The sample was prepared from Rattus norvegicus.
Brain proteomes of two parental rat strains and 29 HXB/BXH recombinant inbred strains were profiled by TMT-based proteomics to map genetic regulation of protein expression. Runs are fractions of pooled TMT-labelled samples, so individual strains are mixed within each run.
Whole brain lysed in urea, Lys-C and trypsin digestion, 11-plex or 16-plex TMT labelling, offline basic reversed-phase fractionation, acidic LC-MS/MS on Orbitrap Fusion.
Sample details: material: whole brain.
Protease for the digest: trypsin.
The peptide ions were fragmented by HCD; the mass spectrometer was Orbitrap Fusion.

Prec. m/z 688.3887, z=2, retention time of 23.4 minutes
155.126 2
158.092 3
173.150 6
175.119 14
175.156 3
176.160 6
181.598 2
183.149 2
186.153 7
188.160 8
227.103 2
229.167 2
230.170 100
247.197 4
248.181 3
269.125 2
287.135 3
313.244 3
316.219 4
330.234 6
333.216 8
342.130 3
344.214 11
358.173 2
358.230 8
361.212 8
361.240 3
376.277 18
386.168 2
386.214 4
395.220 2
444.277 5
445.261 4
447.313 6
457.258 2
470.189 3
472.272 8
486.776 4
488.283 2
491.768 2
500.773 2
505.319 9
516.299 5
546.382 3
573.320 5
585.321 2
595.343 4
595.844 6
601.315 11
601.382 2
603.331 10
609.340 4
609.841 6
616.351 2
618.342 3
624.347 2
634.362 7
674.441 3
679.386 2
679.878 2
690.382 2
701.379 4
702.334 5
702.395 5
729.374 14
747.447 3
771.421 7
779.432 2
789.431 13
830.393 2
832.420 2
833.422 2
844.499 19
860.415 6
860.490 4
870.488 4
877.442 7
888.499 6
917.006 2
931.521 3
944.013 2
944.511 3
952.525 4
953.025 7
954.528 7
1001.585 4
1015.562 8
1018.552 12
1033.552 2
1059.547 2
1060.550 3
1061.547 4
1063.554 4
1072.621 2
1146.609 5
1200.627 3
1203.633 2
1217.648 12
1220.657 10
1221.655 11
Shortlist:
- (tmt)-QSASVSVLAER (99%)
Formula: C55[13C]4H103N16[15N]O20; Intensity explained: 38%; Bonds covered: 10 of 10; Protein match: Anaphase-promoting complex subunit 1 (Anapc1, A6HQ36); Residues the ladder does not order: none
Peak identities:
ion	m/z
whole tag	230.170
y1	175.119
b6	789.431
y10	1018.552
b4	603.331
b1	358.230
b6-H2O	771.421
a1	330.234
b7	888.499
b5	702.395
b3	516.299
b2	445.261
b7-H2O	870.488
y8	860.490
b8	1001.585
y9	931.521
y1-NH3	158.092
y2-NH3	287.135
b4-H2O	585.321
precursor-H2O++	679.386
y3-NH3	358.173
precursor-NH3++	679.878
y4	488.283
b9	1072.621
y10-H2O++	500.773
y9-H2O++	457.258
Probable second peptide in the scan: (tmt)-NQEQMK(tmt)PLEEK(tmt) (3+), giving y1 376.277, b2 472.272, y2 505.319, b3 601.315, y3 634.362, b4 729.374, y4 747.447, y5 844.499, b5 860.415